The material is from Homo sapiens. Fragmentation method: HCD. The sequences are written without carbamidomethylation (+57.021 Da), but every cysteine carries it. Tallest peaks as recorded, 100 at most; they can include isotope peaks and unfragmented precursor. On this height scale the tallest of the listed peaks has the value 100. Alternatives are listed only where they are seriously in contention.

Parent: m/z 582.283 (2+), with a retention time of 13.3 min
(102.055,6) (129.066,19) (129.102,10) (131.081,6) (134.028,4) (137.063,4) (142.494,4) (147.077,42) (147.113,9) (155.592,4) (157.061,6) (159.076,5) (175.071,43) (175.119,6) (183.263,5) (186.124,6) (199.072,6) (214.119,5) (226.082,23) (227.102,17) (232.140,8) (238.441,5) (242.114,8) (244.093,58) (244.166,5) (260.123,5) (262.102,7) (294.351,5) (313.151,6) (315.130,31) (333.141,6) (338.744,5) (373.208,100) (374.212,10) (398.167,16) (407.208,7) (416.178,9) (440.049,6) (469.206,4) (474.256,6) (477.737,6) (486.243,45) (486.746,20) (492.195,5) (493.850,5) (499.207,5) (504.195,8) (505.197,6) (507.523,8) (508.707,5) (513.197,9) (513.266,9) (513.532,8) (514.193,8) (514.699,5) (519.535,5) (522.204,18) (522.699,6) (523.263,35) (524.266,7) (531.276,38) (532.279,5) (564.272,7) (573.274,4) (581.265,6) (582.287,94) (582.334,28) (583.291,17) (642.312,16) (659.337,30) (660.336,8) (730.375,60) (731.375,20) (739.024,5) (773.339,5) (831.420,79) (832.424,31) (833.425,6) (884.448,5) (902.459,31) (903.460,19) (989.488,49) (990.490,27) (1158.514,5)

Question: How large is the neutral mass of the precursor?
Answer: 1162.551 Da, found by subtracting 1.00728 from the m/z and multiplying the difference by 2.

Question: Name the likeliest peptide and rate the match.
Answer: SSSATAQGTPEK
Confidence: 99%

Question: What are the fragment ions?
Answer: y1 +K 147.113; y3 +PE 373.208; y4 +T 474.256; y5 +G 531.276; y6 +Q 659.337; y7 +A 730.375; y8 +T 831.420; y9 +A 902.459; y10 +S 989.488; b2 +SS 175.071; b3 +S 262.102; b4 +A 333.141; y1-H2O 129.102; y5-H2O 513.266; y6-NH3 642.312; y8-H2O++ 407.208; y9-H2O 884.448; y10-H2O++ 486.243; b2-H2O 157.061; b3-H2O 244.093; b4-H2O 315.130; b5-H2O 416.178; b9-H2O 773.339; a2 147.077; prec-H2O++ 573.274; internal SA-CO 131.081; internal SA 159.076; internal PE 227.102; internal SAT-H2O 242.114; internal SAT 260.123; immonium E 102.055; y3 13C 374.212; y10-H2O++ 13C 486.746; y5 13C 532.279; y6 13C 660.336; y7 13C 731.375; y8 13C 832.424; y8 13C2 833.425; y9 13C 903.460; y10 13C 990.490

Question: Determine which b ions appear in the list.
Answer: b2, b3 and b4.

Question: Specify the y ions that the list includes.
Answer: y1, y3, y4, y5, y6, y7, y8, y9 and y10.

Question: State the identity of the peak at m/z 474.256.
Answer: The peak at m/z 474.256 is the ion y4, which here means the last 4 residues (TPEK), charge 1+.

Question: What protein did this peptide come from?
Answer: Protein FAM210A (FAM210A, Q96ND0), residues 97 to 108.